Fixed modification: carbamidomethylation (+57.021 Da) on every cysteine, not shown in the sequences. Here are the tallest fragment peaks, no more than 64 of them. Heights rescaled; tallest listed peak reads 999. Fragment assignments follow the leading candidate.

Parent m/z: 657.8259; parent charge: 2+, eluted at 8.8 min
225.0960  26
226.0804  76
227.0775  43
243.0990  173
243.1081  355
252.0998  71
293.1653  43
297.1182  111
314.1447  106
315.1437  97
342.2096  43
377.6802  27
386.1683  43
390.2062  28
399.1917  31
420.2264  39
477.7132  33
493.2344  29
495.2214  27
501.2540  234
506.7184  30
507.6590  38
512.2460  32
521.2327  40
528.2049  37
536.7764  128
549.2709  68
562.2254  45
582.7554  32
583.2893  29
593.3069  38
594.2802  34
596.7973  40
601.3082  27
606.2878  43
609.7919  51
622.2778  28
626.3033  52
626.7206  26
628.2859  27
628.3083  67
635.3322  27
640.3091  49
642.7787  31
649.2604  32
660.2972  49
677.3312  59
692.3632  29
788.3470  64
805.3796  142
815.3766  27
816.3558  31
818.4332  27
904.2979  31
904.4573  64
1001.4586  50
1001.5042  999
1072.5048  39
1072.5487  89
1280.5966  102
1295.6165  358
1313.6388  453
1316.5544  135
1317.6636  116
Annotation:
* 225.10 = b2-H2O+
* 226.08 = b2-NH3+
* 243.11 = b2+
* 297.12 = b3-NH3+
* 314.14 = b3+
* 386.17 = int(QQE)
* 420.23 = y3+
* 493.23 = b5-NH3+
* 501.25 = y8++
* 536.78 = y9++
* 549.27 = y4+
* 660.30 = y5-NH3+
* 677.33 = y5+
* 788.35 = y6-NH3+
* 805.38 = y6+
* 904.46 = y7+
* 1001.50 = y8+
* 1072.55 = y9+
Best hit: NQAPVQQECLK, almost certain
Calculated monoisotopic mass: 1313.6398 Da | Mass error: -1.9 ppm | Explained intensity: 48% | Bond coverage: 7 of 10 | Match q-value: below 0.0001

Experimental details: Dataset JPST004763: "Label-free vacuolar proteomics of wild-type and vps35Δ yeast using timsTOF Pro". The sample originates from Saccharomyces cerevisiae. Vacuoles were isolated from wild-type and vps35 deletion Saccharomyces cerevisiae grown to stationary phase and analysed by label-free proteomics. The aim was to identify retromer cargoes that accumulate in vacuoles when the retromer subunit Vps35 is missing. Isolated vacuoles digested with the iST kit; label-free DDA-PASEF on a timsTOF Pro; searched against UniProt yeast with PEAKS Studio X at 1% FDR. The sample: strain: BY4741; material: isolated vacuoles; genotype: vps35 deletion; time: stationary phase. The proteins underwent trypsin digestion. The instrument was timsTOF Pro.